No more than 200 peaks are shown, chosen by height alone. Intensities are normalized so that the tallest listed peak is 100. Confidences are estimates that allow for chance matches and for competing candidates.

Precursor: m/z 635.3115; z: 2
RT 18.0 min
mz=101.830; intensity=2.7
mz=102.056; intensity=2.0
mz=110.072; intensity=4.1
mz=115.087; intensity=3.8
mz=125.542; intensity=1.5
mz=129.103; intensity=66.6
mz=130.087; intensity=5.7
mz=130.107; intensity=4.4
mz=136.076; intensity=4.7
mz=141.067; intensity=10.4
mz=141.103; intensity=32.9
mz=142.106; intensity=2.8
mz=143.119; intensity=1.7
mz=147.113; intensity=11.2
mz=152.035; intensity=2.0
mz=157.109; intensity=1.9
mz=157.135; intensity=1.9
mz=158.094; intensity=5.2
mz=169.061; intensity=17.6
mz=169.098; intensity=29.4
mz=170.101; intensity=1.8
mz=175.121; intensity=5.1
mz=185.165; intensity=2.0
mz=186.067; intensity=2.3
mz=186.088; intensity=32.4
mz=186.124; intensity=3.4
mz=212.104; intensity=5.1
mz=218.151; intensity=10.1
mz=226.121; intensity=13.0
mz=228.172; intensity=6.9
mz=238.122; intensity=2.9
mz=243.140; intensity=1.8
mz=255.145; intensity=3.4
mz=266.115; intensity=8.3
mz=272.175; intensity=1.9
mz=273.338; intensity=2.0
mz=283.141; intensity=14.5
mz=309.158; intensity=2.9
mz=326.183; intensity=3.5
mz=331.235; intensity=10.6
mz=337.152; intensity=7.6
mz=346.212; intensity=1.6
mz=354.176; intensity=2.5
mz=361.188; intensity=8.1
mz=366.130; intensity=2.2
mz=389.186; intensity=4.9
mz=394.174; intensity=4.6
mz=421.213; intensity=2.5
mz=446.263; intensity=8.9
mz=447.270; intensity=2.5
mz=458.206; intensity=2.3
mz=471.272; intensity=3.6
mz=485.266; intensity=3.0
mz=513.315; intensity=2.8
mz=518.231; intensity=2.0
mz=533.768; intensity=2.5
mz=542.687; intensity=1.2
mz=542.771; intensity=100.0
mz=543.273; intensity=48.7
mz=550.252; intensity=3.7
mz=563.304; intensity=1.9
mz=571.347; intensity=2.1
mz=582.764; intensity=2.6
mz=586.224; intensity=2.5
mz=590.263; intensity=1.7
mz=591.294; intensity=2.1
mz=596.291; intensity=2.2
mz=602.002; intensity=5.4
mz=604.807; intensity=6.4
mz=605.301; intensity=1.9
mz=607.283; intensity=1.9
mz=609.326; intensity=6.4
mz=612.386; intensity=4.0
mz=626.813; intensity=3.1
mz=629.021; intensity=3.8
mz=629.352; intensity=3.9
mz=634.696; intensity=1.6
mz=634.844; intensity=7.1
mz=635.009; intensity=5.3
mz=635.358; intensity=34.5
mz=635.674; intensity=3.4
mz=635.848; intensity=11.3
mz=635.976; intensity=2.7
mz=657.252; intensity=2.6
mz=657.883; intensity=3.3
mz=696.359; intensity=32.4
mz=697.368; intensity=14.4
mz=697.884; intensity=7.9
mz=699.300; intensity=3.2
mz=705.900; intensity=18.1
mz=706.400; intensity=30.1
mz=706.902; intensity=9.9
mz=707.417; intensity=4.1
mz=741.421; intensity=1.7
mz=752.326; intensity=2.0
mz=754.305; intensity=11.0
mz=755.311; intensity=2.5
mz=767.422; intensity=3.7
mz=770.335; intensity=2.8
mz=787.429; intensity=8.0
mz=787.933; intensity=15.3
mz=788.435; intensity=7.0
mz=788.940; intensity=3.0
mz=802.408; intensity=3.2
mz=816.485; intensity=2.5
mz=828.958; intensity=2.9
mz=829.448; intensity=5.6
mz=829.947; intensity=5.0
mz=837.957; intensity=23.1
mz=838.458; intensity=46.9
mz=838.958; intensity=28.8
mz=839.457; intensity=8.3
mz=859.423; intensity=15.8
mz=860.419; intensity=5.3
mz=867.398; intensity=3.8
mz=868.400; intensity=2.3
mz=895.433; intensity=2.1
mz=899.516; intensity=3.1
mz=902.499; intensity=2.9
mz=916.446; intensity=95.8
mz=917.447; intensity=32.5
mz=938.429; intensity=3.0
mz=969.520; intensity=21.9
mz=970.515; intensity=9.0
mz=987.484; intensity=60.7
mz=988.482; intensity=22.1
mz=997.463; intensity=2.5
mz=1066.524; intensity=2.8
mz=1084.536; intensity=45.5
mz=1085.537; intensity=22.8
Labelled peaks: 542.771 y(10)++, 916.446 y(8)+, 129.103 y(1)-H2O+, 987.484 y(9)+, 543.273 y(10)++ isotope, 1084.536 y(10)+, 141.103 internal PA-CO, 917.447 y(8)+ isotope, 696.359 y(6)+, 186.088 b(2)+, 169.098 internal PA, 1085.537 y(10)+ isotope, 988.482 y(9)+ isotope, 169.061 b(2)-NH3+, 859.423 y(7)+, 283.141 b(3)+, 697.368 y(6)+ isotope, 226.121 internal PAG, 147.113 y(1)+, 331.235 y(3)+, 218.151 y(2)+, 446.263 y(4)+, 266.115 b(3)-NH3+, 337.152 b(4)-NH3+, 609.326 y(5)+, 130.087 y(1)-NH3+, 860.419 y(7)+ isotope, 158.094 a(2)+, 212.104 internal NP, 389.186 internal PAGY, 136.076 Imm-Y, 394.174 b(5)-NH3+, 130.107 y(1)-H2O+ isotope, 326.183 a(4)+, 255.145 a(3)+, 1066.524 y(10)-H2O+, 142.106 internal PA-CO isotope, 421.213 y(7)-H2O++, 447.270 y(4)+ isotope, 533.768 y(10)-H2O++, 354.176 b(4)+, 366.130 internal SYD, 170.101 internal PA isotope
Ranked matches:
* ANPAGYSYDLAK	99%
Modified residues: none; Elemental formula: C57H84N14O19; Precursor mass error: +3.7 ppm; Intensity explained: 62%; Bonds covered: 10 of 11; From protein: Periplasmic oligopeptide-binding protein (DEACI_1014, A0A8S0WWL1); Position in protein: 375-386; Taxon: Acididesulfobacillus acetoxydans; Precursor neutral mass: 1268.608 Da

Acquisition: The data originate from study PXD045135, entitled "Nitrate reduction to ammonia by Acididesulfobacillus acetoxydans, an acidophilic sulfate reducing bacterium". The sample is from Acididesulfobacillus acetoxydans. Recorded for this sample: strain: DSM 29876; material: cells; medium: anoxic basal medium with glycerol and yeast extract; time: mid-exponential phase; treatment: sulfate as electron acceptor (20 mM sulfate). Protease: trypsin. Spectra from Orbitrap Exploris 480, fragmentation method HCD.